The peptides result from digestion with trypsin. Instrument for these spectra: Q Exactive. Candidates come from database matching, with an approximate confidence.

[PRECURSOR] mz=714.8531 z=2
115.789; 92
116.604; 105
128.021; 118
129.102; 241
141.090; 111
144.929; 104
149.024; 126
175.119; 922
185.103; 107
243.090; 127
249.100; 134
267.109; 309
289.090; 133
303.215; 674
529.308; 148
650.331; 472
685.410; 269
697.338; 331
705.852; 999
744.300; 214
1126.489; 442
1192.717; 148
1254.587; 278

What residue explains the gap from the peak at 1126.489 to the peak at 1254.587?
The gap is 128.098, which matches lysine (K), residue mass 128.095.

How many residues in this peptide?
Peptide length = 12 residues.

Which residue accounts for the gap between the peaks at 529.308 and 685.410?
It works out to 156.102, which fits arginine (R) (residue mass 156.101).

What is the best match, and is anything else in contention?
1. EHSAFGDRPEKR | confident, 99%

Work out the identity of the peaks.
y1 175.119, b2-18 249.100, b2 267.109, y2 303.215, y4 529.308, y11^2+ 650.331, y5 685.410, prec-18^2+ 705.852, b7 744.300, b10 1126.489, b11 1254.587

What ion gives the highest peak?
mz=705.852; ion=prec-18^2+; description=the whole peptide after loss of water

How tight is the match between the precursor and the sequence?
Calculation gives m/z 714.8526, hence an error of +0.8 ppm.